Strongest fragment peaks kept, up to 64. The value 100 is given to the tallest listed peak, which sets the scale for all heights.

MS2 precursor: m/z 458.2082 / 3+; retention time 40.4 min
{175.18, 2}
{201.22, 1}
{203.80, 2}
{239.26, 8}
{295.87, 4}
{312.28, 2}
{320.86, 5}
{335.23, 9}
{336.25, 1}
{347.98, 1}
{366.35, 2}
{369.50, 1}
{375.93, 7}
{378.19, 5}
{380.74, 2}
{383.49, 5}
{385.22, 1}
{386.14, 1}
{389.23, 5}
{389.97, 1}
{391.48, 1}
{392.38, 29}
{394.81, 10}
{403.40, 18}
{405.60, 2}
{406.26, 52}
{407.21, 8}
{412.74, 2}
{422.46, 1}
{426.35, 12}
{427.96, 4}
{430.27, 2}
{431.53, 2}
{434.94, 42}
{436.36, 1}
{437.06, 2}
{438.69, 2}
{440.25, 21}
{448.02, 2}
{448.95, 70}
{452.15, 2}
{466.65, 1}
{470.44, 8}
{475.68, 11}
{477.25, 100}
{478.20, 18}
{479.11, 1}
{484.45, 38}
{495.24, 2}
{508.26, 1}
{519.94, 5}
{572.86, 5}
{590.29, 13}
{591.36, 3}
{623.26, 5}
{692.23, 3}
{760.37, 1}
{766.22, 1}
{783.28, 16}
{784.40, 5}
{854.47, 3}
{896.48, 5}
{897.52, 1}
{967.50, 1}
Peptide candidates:
* DIHEQC[+57.0215]LAAC[+57.0215]R (prob. 0.99)
Molecular formula: C54H89N19O19S2; Precursor error: +0.3 ppm; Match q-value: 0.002; From protein: Glutamate dehydrogenase (PAPYR_6291, A0ABQ8UHX7); Protein positions: 407-417; Taxon: Paratrimastix pyriformis; Order not fixed by the main ion series: D1-I2, H3-Q5, C10-R11
Labelled peaks: 203.80: y3²⁺, 239.26: y4²⁺ or b4-H2O²⁺, 295.87: y5²⁺, 312.28: b5²⁺, 335.23: y2, 375.93: y6²⁺, 389.23: y3-NH3, 392.38: b6²⁺, 406.26: y3, 407.21: y3 iso1, 448.95: b7²⁺, 475.68: b8-H2O²⁺ or b8-NH3²⁺, 477.25: y4, 478.20: y4 iso1, 484.45: b8²⁺, 519.94: b9²⁺, 572.86: y9²⁺, 590.29: y5, 591.36: y5 iso1, 623.26: b5, 783.28: b6, 784.40: b6 iso1, 896.48: b7, 897.52: b7 iso1, 967.50: b8

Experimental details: This one is from Paratrimastix pyriformis. Sample details: material: cells; tmt channels: differential centrifugation subcellular fractions (LOPIT). Enzymatic digestion was performed using trypsin. The spectra come from Orbitrap Fusion, and fragmentation was by CID. Fragment masses are of low resolution, good to about 0.5 m/z.